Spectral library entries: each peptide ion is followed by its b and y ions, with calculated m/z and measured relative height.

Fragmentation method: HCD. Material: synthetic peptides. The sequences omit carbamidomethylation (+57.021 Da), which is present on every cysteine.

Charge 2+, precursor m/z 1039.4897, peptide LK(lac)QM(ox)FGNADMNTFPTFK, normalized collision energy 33
  m/z=1683.750, I=6 b14
  m/z=1636.713, I=3 y14
  m/z=1489.678, I=15 y13
  m/z=1342.610, I=22 y12
  m/z=1285.588, I=6 y11
  m/z=1171.545, I=11 y10
  m/z=1100.508, I=9 y9
  m/z=985.481, I=14 y8
  m/z=907.434, I=3 b7
  m/z=854.441, I=8 y7
  m/z=842.379, I=5 b14²⁺
  m/z=740.398, I=9 y6
  m/z=639.350, I=18 y5
  m/z=589.301, I=8 b4
  m/z=492.282, I=100 y4
  m/z=442.266, I=19 b3
  m/z=395.229, I=27 y3
  m/z=314.207, I=45 b2
  m/z=294.181, I=25 y2
  m/z=147.113, I=15 y1

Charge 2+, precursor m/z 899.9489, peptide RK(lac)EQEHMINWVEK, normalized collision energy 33
  m/z=1238.595, I=27 b9
  m/z=1124.552, I=29 b8
  m/z=1011.468, I=16 b7
  m/z=919.471, I=6 y7
  m/z=880.427, I=13 b6
  m/z=826.896, I=10 b12²⁺
  m/z=762.375, I=10 b11²⁺
  m/z=743.368, I=17 b5
  m/z=712.841, I=40 b10²⁺
  m/z=675.346, I=19 y5
  m/z=619.801, I=100 b9²⁺
  m/z=562.779, I=29 b8²⁺
  m/z=561.303, I=12 y4
  m/z=506.237, I=54 b7²⁺
  m/z=486.267, I=8 b3
  m/z=440.717, I=51 b6²⁺
  m/z=375.224, I=16 y3
  m/z=276.155, I=15 y2
  m/z=147.113, I=12 y1

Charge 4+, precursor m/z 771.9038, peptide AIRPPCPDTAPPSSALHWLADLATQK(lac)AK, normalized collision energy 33
  m/z=1453.780, I=9 y12
  m/z=1316.721, I=14 y11
  m/z=1130.642, I=22 y10
  m/z=1017.557, I=19 y9
  m/z=1008.493, I=6 b9
  m/z=1003.539, I=100 y18²⁺
  m/z=955.013, I=25 y17²⁺
  m/z=946.520, I=13 y8
  m/z=831.493, I=8 y7
  m/z=718.409, I=7 y6
  m/z=669.362, I=25 y18³⁺
  m/z=647.372, I=8 y5
  m/z=546.325, I=8 y4
  m/z=418.266, I=6 y3
  m/z=341.230, I=9 b3
  m/z=218.150, I=5 y2
  m/z=185.128, I=11 b2
  m/z=147.113, I=23 y1

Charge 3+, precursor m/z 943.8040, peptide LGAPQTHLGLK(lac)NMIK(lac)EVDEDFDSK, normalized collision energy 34
  m/z=1641.731, I=5 y13
  m/z=1546.841, I=16 b14
  m/z=1527.688, I=6 y12
  m/z=1433.757, I=24 b13
  m/z=1396.648, I=29 y11
  m/z=1302.716, I=25 b12
  m/z=1294.631, I=3 y21²⁺
  m/z=1283.564, I=100 y10
  m/z=1188.674, I=26 b11
  m/z=1083.448, I=75 y9
  m/z=988.557, I=35 b10
  m/z=954.405, I=63 y8
  m/z=921.427, I=3 y14²⁺
  m/z=875.473, I=18 b9
  m/z=855.337, I=63 y7
  m/z=818.452, I=30 b8
  m/z=740.310, I=30 y6
  m/z=717.382, I=19 b13²⁺
  m/z=705.368, I=18 b7
  m/z=651.862, I=32 b12²⁺
  m/z=642.286, I=7 y10²⁺
  m/z=611.267, I=31 y5
  m/z=594.840, I=16 b11²⁺
  m/z=496.240, I=39 y4
  m/z=467.261, I=2 b5
  m/z=353.188, I=1 b7²⁺
  m/z=349.172, I=24 y3
  m/z=339.203, I=2 b4
  m/z=242.150, I=13 b3
  m/z=234.145, I=44 y2
  m/z=171.113, I=44 b2
  m/z=147.113, I=10 y1

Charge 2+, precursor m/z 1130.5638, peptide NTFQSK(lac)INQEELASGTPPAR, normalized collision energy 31
  m/z=1769.903, I=1 y16
  m/z=1682.871, I=2 y15
  m/z=1575.765, I=2 b13
  m/z=1482.755, I=11 y14
  m/z=1369.671, I=19 y13
  m/z=1262.601, I=3 b10
  m/z=1255.628, I=5 y12
  m/z=1127.569, I=12 y11
  m/z=1073.542, I=4 y19²⁺
  m/z=998.527, I=27 y10
  m/z=891.457, I=8 b7
  m/z=869.484, I=11 y9
  m/z=778.373, I=5 b6
  m/z=756.400, I=21 y8
  m/z=685.363, I=32 y7
  m/z=628.318, I=6 y12²⁺
  m/z=598.331, I=12 y6
  m/z=578.257, I=12 b5
  m/z=564.288, I=2 y11²⁺
  m/z=541.309, I=6 y5
  m/z=491.225, I=9 b4
  m/z=440.262, I=100 y4
  m/z=363.166, I=9 b3
  m/z=343.209, I=2 y3
  m/z=246.156, I=3 y2
  m/z=216.098, I=20 b2
  m/z=175.119, I=26 y1

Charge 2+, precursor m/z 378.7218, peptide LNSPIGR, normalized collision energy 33
  m/z=643.352, I=56 y6
  m/z=529.309, I=93 y5
  m/z=442.277, I=85 y4
  m/z=412.219, I=1 b4
  m/z=345.224, I=34 y3
  m/z=315.166, I=3 b3
  m/z=265.158, I=2 y5²⁺
  m/z=232.140, I=25 y2
  m/z=228.134, I=34 b2
  m/z=221.642, I=23 y4²⁺
  m/z=175.119, I=100 y1

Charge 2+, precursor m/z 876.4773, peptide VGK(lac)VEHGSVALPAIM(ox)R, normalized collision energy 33
  m/z=1577.836, I=3 b15
  m/z=1430.800, I=7 b14
  m/z=1395.741, I=4 y13
  m/z=1317.716, I=8 b13
  m/z=1296.673, I=16 y12
  m/z=1167.630, I=26 y11
  m/z=1149.626, I=44 b11
  m/z=1036.542, I=34 b10
  m/z=1030.571, I=44 y10
  m/z=973.550, I=15 y9
  m/z=965.505, I=14 b9
  m/z=886.518, I=9 y8
  m/z=866.437, I=23 b8
  m/z=826.943, I=6 y15²⁺
  m/z=798.432, I=4 y14²⁺
  m/z=787.449, I=19 y7
  m/z=779.405, I=18 b7
  m/z=722.383, I=39 b6
  m/z=716.412, I=10 y6
  m/z=698.374, I=5 y13²⁺
  m/z=648.840, I=3 y12²⁺
  m/z=603.328, I=38 y5
  m/z=585.324, I=8 b5
  m/z=584.319, I=15 y11²⁺
  m/z=575.317, I=4 b11²⁺
  m/z=456.282, I=14 b4
  m/z=435.238, I=3 y3
  m/z=357.213, I=100 b3
  m/z=322.154, I=3 y2
  m/z=175.119, I=27 y1
  m/z=157.097, I=5 b2

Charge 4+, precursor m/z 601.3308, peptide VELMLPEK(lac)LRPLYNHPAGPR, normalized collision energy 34
  m/z=1121.585, I=4 y10
  m/z=1031.057, I=6 y17²⁺
  m/z=965.536, I=15 y16²⁺
  m/z=908.995, I=100 y15²⁺
  m/z=860.468, I=12 y14²⁺
  m/z=795.947, I=11 y13²⁺
  m/z=748.385, I=2 y7
  m/z=695.889, I=6 y12²⁺
  m/z=644.027, I=15 y16³⁺
  m/z=639.347, I=1 y11²⁺
  m/z=634.342, I=2 y6
  m/z=606.332, I=60 y15³⁺
  m/z=530.967, I=1 y13³⁺
  m/z=497.283, I=31 y5
  m/z=473.243, I=3 b4
  m/z=400.230, I=3 y4
  m/z=342.202, I=16 b3
  m/z=329.193, I=2 y3
  m/z=317.675, I=1 y6²⁺
  m/z=272.172, I=2 y2
  m/z=249.145, I=5 y5²⁺
  m/z=229.118, I=45 b2
  m/z=175.119, I=19 y1

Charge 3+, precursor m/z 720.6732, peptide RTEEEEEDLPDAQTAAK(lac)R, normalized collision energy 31
  m/z=1542.655, I=1 b13
  m/z=1414.597, I=1 b12
  m/z=1386.686, I=2 y12
  m/z=1343.560, I=2 b11
  m/z=1257.643, I=1 y11
  m/z=1142.616, I=3 y10
  m/z=1131.480, I=58 b9
  m/z=1029.532, I=53 y9
  m/z=1018.396, I=100 b8
  m/z=993.450, I=5 b17²⁺
  m/z=932.480, I=17 y8
  m/z=903.369, I=10 b7
  m/z=893.392, I=3 b16²⁺
  m/z=822.889, I=2 y14²⁺
  m/z=822.355, I=1 b14²⁺
  m/z=817.453, I=21 y7
  m/z=774.326, I=13 b6
  m/z=746.416, I=16 y6
  m/z=645.284, I=17 b5
  m/z=618.357, I=37 y5
  m/z=571.812, I=3 y10²⁺
  m/z=517.309, I=30 y4
  m/z=515.270, I=39 y9²⁺
  m/z=509.702, I=4 b8²⁺
  m/z=452.188, I=3 b7²⁺
  m/z=446.272, I=12 y3
  m/z=387.667, I=7 b6²⁺
  m/z=387.199, I=5 b3
  m/z=375.235, I=8 y2
  m/z=323.146, I=1 b5²⁺
  m/z=259.158, I=1 y4²⁺
  m/z=223.640, I=1 y3²⁺
  m/z=194.103, I=1 b3²⁺
  m/z=175.119, I=17 y1

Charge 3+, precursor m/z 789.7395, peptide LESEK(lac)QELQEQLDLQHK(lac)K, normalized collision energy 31
  m/z=1451.785, I=2 y11
  m/z=1338.701, I=13 y10
  m/z=1286.611, I=3 b10
  m/z=1210.643, I=34 y9
  m/z=1127.563, I=22 y17²⁺
  m/z=1111.053, I=19 b17²⁺
  m/z=1081.600, I=22 y8
  m/z=1063.042, I=29 y16²⁺
  m/z=1029.510, I=8 b8
  m/z=1019.526, I=12 y15²⁺
  m/z=1010.995, I=21 b16²⁺
  m/z=955.005, I=22 y14²⁺
  m/z=953.541, I=23 y7
  m/z=916.426, I=19 b7
  m/z=878.436, I=4 b14²⁺
  m/z=854.947, I=19 y13²⁺
  m/z=840.457, I=25 y6
  m/z=787.383, I=24 b6
  m/z=764.380, I=78 b12²⁺
  m/z=726.396, I=32 y11²⁺
  m/z=725.430, I=31 y5
  m/z=669.854, I=11 y10²⁺
  m/z=643.809, I=4 b10²⁺
  m/z=612.346, I=27 y4
  m/z=605.825, I=20 y9²⁺
  m/z=484.288, I=69 y3
  m/z=477.274, I=18 y7²⁺
  m/z=459.209, I=41 b4
  m/z=458.717, I=5 b7²⁺
  m/z=420.732, I=7 y6²⁺
  m/z=363.219, I=9 y5²⁺
  m/z=347.229, I=26 y2
  m/z=330.166, I=50 b3
  m/z=243.134, I=100 b2
  m/z=147.113, I=89 y1